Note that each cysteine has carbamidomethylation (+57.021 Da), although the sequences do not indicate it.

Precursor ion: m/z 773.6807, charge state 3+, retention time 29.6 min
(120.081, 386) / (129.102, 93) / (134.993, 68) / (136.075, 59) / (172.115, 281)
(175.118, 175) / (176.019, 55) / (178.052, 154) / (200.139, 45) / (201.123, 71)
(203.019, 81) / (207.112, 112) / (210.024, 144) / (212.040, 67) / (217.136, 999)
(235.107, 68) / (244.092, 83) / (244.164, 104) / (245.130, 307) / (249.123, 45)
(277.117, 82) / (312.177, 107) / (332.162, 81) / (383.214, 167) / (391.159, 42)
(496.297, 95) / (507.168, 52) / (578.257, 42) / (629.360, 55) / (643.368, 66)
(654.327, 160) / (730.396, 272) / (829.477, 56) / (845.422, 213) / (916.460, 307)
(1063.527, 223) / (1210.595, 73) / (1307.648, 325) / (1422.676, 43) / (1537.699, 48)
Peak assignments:
- y1 +R, 175.118
- y2 +H, 312.177
- y3 +A, 383.214
- y4 +L, 496.297
- y5 +F, 643.368
- y6 +S, 730.396
- y7 +D, 845.422
- y8 +A, 916.460
- y9 +F, 1063.527
- y10 +F, 1210.595
- y11 +P, 1307.648
- y11^2+, 654.327
- y12 +D, 1422.676
- y13 +D, 1537.699
- b2 +ML, 245.130
- b3 +S, 332.162
- a2, 217.136
- int(LS), 201.123
- int(SF-28), 207.112
- int(SF), 235.107
- int(FE-28), 249.123
- int(FE), 277.117
- int(FEDD), 507.168
- int(PFFAD), 578.257
- F immonium, 120.081
Ranked matches:
1) MLSSSFEDDPFFADSFLAHR (99%)
Monoisotopic mass: 2318.0314 Da | Explained intensity: 77% | Bond coverage: 15 of 19 | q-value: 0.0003 | From protein: Myeloid leukemia factor 1 (Mlf1, Q9QWV4) | Organism: Mus musculus | Measured neutral mass: 2318.020 Da

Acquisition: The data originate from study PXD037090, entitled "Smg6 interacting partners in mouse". Sampled organism(s): Mus musculus. Conditions of this sample: material: testis lysate; treatment: immunoprecipitation with anti-SMG7. The sample was digested using trypsin. Acquisition details: instrument LTQ Orbitrap Elite, fragmentation HCD.